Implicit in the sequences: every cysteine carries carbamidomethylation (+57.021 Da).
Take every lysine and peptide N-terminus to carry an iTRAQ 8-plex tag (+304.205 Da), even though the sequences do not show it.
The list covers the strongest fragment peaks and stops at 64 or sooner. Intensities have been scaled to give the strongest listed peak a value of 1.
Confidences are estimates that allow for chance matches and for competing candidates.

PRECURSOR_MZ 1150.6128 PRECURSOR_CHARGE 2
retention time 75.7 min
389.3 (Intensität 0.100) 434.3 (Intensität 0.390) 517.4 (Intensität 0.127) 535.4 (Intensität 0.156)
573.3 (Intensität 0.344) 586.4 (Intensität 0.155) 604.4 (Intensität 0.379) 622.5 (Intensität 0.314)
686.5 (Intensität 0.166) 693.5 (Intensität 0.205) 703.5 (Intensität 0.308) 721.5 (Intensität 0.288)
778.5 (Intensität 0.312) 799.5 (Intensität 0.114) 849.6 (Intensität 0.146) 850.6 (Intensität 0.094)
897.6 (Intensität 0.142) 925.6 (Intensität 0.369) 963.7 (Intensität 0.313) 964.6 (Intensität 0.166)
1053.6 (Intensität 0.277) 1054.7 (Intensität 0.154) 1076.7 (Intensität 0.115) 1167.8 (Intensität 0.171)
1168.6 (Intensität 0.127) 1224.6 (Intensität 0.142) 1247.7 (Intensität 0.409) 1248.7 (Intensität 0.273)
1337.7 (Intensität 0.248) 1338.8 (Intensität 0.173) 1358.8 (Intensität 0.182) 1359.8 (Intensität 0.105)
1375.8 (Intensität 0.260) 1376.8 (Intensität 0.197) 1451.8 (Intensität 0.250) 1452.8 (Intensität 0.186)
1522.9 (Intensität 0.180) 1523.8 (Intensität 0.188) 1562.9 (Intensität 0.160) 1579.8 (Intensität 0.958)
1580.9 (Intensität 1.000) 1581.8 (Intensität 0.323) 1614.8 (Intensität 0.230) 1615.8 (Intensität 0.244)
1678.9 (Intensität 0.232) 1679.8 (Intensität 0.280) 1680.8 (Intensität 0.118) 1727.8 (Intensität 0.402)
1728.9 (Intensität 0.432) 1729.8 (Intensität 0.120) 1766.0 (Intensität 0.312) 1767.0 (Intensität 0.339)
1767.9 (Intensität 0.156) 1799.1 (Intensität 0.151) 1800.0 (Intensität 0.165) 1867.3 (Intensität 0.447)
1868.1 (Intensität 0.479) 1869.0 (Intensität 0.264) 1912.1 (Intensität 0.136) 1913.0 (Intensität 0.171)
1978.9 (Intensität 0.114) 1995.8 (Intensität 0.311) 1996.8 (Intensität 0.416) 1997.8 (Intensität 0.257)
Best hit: ETSVGFQNGLNYIAIDVR
Certainty: 99%
Modified residues: only the fixed ones | Elemental formula: C95[13C]7H162N27[15N]O32 | Intensity explained: 75% | Protein: Insulin receptor substrate 2 (Irs2, F1MAL5) | Location: 1234-1251 | Measured neutral mass: 2299.211 Da
Identified fragments: 1580.9 = y14+i; 1579.8 = y14; 1247.7 = y11; 434.3 = b1; 604.4 = b3-H2O; 925.6 = b6; 573.3 = y5; 1767.0 = y16+i; 622.5 = b3; 963.7 = y8; 1766.0 = y16; 778.5 = b5; 703.5 = b4-H2O; 721.5 = b4; 1679.8 = y15+i; 1053.6 = b7; 1248.7 = y11+i; 1375.8 = y12; 1451.8 = b11; 1337.7 = b10; 1615.8 = b12+i; 1678.9 = y15; 1614.8 = b12; 693.5 = a4; 1376.8 = y12+i; 1523.8 = y13+i; 1452.8 = b11+i; 1358.8 = y12-NH3; 1522.9 = y13; 1338.8 = b10+i; 1913.0 = b15+i; 1167.8 = b8; 964.6 = y8+i; 686.5 = y6; 1800.0 = b14+i; 1562.9 = y14-NH3; 535.4 = b2; 1054.7 = b7+i; 1799.1 = b14; 849.6 = y7; 1224.6 = b9; 897.6 = a6; 1912.1 = b15; 517.4 = b2-H2O; 1168.6 = b8+i; 1076.7 = y9; 1359.8 = y12-NH3+i; 389.3 = y3; 850.6 = y7+i

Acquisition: The sample was taken from Rattus rattus. Recorded for this sample: material: INS-1E insulinoma cells; strain: INS-1E. Cleavage enzyme: trypsin. The fragmentation method was CID, and the measurements were made on LTQ Orbitrap Velos. MS2 resolution: low (0.5 m/z tolerance).